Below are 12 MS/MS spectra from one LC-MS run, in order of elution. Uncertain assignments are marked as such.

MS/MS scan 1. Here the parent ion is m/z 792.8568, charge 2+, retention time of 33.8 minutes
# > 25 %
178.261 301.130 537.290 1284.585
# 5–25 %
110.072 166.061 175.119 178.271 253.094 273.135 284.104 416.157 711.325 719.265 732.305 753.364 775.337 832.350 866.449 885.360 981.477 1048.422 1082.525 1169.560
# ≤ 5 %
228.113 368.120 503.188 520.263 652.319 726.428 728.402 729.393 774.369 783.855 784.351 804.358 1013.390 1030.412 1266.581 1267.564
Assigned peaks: y1 = 175.119, y4 = 537.290, y5 = 652.319, y6 = 753.364, y7 = 866.449, y8 = 981.477, y9 = 1082.525, y10 = 1169.560, y11 = 1284.585, y12^2 = 711.325, b2 = 301.130, b3 = 416.157, b4 = 503.188, b6 = 719.265, b7 = 832.350, b9 = 1048.422, y4-NH3 = 520.263, y11-H2O = 1266.581, y11-NH3 = 1267.564, b9-H2O = 1030.412, a2 = 273.135, a7 = 804.358, prec-H2O^2 = 783.855, prec-NH3^2 = 784.351, HD internal = 253.094, imm. H = 110.072
Peptide call: YHDSTDITDPHQR (prob. 99%)
Molecular formula: C66H97N21O25
Matched intensity: 79%
Cleavages seen: 10 of 12

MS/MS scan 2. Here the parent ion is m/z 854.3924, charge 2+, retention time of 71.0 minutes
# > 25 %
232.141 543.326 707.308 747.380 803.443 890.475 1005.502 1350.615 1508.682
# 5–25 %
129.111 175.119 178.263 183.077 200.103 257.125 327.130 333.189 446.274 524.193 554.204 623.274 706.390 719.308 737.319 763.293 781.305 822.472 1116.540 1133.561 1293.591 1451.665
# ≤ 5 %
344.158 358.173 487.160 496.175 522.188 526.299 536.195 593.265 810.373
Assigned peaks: y1 = 175.119, y2 = 232.141, y3 = 333.189, y4 = 446.274, y5 = 543.326, y6 = 706.390, y7 = 803.443, y8 = 890.475, y9 = 1005.502, y10 = 1133.561, y11 = 1293.591, y12 = 1350.615, y13 = 1451.665, y14 = 1508.682, b2 = 200.103, b3 = 257.125, b4 = 358.173, y5-NH3 = 526.299, y10-NH3 = 1116.540, b2-NH3 = 183.077, QGTG internal = 344.158
Peptide call: AQGTGC[+57.0215]QN[+0.9840]SPYPLTGR (prob. 99%)
Molecular formula: C70H110N22O26S
Matched intensity: 72%
Cleavages seen: 14 of 15

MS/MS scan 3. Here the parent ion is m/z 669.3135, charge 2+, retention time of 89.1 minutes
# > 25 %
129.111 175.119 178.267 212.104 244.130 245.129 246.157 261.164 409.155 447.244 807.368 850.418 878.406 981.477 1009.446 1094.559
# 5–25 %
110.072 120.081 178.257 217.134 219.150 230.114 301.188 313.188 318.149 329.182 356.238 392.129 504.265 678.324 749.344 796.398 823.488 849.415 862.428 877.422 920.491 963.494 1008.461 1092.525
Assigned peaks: nothing assigned
Peptide call: no confident match

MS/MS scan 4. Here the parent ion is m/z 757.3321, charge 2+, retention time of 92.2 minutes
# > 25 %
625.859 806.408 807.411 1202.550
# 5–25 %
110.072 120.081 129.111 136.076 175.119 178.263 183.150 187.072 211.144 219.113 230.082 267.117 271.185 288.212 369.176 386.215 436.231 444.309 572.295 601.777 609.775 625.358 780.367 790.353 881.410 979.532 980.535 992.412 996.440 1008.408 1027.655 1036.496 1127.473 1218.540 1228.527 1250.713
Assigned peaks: y1 = 175.119, y4 = 436.231, y8 = 780.367, y9 = 881.410, y10 = 996.440, y11 = 1127.473, y12 = 1228.527, b2 = 187.072, b4-H2O = 369.176, imm. F = 120.081
Peptide call: EGVTMN[+0.9840]TGTADFGGR (prob. 99%)
Molecular formula: C61H96N18O25S
Matched intensity: 17%
Cleavages seen: 8 of 14

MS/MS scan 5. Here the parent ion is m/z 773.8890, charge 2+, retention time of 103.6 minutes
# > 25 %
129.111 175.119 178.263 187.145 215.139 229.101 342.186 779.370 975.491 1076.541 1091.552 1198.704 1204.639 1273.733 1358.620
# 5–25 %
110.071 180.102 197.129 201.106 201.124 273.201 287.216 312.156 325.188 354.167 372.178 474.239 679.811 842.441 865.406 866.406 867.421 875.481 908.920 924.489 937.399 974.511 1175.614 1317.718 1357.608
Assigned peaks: y1 = 175.119, y6 = 779.370, y8 = 975.491, y9 = 1076.541, y10 = 1175.614, b3 = 372.178, b3-H2O = 354.167, a2 = 215.139
Peptide call: EIEVTPVPTNYQ[+0.9840]R (prob. 45%) / EIEVTPVPTN[+0.9840]YQR (prob. 25%)
Localization is not certain.

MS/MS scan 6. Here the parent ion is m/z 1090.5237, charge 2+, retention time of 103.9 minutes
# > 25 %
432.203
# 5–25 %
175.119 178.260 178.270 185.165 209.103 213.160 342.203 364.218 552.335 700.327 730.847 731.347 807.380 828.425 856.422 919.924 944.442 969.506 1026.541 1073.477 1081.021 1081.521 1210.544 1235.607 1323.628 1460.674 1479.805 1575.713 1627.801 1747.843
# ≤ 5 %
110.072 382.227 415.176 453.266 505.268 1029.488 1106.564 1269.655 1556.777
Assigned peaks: y1 = 175.119, y3 = 432.203, y6 = 807.380, y7 = 944.442, y8 = 1073.477, y9 = 1210.544, y10 = 1323.628, y11 = 1460.674, y11^2 = 730.847, y12 = 1575.713, b2 = 213.160, b3 = 342.203, b4 = 505.268, b7 = 856.422, b8 = 969.506, b9 = 1106.564, b10 = 1235.607, b14 = 1747.843, y3-NH3 = 415.176, a2 = 185.165, a7 = 828.425, prec-H2O^2 = 1081.021, prec-NH3^2 = 1081.521, imm. H = 110.072, y11^2 M+1 = 731.347
Peptide call: VIEYVDHLHEHFLDPC[+57.0215]R isolated at M+1 (prob. 99%)
Molecular formula: C98H143N27O28S
Matched intensity: 71%
Cleavages seen: 12 of 16

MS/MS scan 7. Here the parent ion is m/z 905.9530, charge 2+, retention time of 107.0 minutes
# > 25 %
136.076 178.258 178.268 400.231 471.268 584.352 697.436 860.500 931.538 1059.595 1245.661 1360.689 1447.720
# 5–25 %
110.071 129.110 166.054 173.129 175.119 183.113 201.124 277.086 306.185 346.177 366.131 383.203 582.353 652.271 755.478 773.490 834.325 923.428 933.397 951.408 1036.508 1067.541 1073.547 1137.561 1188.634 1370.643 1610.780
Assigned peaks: y1 = 175.119, y3 = 400.231, y4 = 471.268, y5 = 584.352, y6 = 697.436, y7 = 860.500, y8 = 931.538, y9 = 1059.595, y10 = 1188.634, y11 = 1245.661, y12 = 1360.689, y13 = 1447.720, y14 = 1610.780, b2 = 201.124, b9 = 951.408, y3-NH3 = 383.203, b2-H2O = 183.113, b3-H2O = 346.177, b9-H2O = 933.397, a2 = 173.129, YSD internal = 366.131, imm. Y = 136.076
Peptide call: VTYSDGEQAYIIAPQR (prob. 99%)
Molecular formula: C80H123N21O27
Matched intensity: 78%
Cleavages seen: 13 of 15

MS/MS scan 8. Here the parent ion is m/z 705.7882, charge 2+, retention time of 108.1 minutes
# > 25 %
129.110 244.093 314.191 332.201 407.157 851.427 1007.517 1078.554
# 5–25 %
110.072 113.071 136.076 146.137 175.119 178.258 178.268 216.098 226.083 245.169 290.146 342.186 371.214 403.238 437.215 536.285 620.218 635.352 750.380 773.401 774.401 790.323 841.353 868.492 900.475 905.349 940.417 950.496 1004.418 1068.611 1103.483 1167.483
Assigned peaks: y5 = 620.218, y7 = 790.323, y8 = 905.349, y9 = 1004.418, y10 = 1167.483, b2 = 244.093, b3 = 407.157, y8-CH4SO = 841.353, y9-CH4SO = 940.417, y10-CH4SO = 1103.483, b2-H2O = 226.083, a2 = 216.098, imm. H = 110.072, imm. Y = 136.076
Peptide call: NEYVDGLMM[+15.9949]DAH (prob. 50%) / NEYVDGLM[+15.9949]MDAH (prob. 40%)
Localization is not certain.

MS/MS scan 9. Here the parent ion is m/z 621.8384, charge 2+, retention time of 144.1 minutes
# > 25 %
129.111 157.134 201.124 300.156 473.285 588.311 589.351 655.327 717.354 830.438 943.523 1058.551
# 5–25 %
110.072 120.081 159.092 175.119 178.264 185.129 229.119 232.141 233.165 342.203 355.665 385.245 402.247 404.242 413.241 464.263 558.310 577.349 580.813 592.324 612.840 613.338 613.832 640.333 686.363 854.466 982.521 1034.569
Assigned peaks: y1 = 175.119, y2 = 232.141, y4 = 402.247, y5 = 473.285, y6 = 588.311, y7 = 717.354, y8 = 830.438, y9 = 943.523, y10 = 1058.551, b2 = 185.129, b3 = 300.156, b4 = 413.241, a2 = 157.134, a4 = 385.245, prec-H2O^2 = 612.840, LD-CO internal = 201.124, LD internal = 229.119, LDI internal = 342.203
Peptide call: ALDILEDAGLGR (prob. 99%)
Molecular formula: C53H91N15O19
Matched intensity: 67%
Cleavages seen: 9 of 11

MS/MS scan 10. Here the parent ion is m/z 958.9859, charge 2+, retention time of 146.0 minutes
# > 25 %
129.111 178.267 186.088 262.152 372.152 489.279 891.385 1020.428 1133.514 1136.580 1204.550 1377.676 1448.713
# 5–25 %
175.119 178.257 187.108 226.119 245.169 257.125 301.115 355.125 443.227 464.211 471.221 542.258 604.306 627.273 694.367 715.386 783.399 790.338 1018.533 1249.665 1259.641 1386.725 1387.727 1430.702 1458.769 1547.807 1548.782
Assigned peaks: y1 = 175.119, y5 = 489.279, y6 = 604.306
Peptide call: AQNFAHLGDVLFN[+0.9840]GSIGR (prob. 40%)

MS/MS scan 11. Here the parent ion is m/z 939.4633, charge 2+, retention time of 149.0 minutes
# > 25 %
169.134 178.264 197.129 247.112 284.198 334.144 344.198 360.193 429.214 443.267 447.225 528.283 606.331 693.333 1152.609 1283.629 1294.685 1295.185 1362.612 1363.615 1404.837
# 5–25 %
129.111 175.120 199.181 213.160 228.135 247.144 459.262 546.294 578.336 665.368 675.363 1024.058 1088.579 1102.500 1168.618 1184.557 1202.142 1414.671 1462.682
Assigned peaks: y1 = 175.120, y12 = 1362.612, b2 = 213.160, b3 = 284.198, y12 M+1 = 1363.615
Peptide call: VLAMVGGFSYAQSEFNR isolated at M+2 (prob. 30%)

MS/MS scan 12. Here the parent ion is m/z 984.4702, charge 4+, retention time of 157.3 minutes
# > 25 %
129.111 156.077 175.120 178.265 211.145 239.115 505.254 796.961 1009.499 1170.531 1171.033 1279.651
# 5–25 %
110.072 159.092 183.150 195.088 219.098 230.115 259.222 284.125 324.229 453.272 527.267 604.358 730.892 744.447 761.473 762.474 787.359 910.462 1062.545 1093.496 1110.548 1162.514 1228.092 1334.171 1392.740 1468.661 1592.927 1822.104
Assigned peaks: y1 = 175.120, y5 = 527.267, y9 = 1009.499, y9^2 = 505.254, y10 = 1110.548, y14 = 1468.661, b2 = 239.115, PLI internal = 324.229, PLIE internal = 453.272, imm. H = 110.072, imm. W = 159.092
Peptide call: THPLIEPVLSVDDWHTINPDWGADDTPAWQGHGTR isolated at M+1 (prob. 55%)

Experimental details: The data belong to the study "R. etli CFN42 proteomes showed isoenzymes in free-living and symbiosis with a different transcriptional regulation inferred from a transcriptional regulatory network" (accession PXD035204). Sample origin: Rhizobium etli CFN 42. Recorded for this sample: strain: CFN42; material: free-living cells; setting: free-living culture; time: 6 h growth; medium: minimal medium with ammonium chloride and succinate. Digestion enzyme: trypsin. Recorded with HCD fragmentation (instrument: LTQ).